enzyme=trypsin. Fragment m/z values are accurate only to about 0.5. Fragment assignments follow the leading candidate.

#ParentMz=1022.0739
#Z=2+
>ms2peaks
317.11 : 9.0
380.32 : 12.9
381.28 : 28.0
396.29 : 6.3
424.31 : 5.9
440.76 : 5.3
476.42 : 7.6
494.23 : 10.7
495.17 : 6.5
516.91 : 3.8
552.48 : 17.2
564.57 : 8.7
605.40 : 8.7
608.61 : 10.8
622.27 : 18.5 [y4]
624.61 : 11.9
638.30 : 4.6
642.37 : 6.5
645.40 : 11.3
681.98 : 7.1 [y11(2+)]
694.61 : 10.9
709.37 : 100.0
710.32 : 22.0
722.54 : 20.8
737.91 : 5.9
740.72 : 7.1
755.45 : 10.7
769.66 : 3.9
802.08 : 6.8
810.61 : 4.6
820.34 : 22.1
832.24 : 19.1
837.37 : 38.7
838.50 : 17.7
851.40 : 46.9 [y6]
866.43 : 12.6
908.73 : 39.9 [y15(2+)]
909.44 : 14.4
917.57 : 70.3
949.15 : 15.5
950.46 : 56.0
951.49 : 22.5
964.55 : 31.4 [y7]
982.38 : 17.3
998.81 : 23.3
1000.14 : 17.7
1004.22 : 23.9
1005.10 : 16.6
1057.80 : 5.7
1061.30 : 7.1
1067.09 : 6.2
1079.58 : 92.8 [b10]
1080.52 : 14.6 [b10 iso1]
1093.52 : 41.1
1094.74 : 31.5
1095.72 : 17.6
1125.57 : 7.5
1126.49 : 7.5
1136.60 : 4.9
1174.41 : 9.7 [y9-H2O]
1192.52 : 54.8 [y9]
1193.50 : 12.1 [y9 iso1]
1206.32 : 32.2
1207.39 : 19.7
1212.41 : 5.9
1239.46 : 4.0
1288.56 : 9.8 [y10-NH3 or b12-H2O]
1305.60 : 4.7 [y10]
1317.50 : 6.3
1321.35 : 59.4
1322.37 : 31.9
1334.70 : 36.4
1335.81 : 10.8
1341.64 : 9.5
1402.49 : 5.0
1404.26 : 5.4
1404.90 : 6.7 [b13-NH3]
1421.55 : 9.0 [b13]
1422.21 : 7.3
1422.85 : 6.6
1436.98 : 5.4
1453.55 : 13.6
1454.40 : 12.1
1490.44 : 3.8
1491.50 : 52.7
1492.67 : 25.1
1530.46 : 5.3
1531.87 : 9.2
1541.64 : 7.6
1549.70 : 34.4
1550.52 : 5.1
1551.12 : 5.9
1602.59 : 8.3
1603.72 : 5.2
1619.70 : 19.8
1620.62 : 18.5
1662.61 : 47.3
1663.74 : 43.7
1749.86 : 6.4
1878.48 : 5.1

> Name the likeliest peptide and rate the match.
NIVLLKGLEVINDYHFR (confidence 95%); or NIVLLKGLVEINDYHFR (confidence 5%)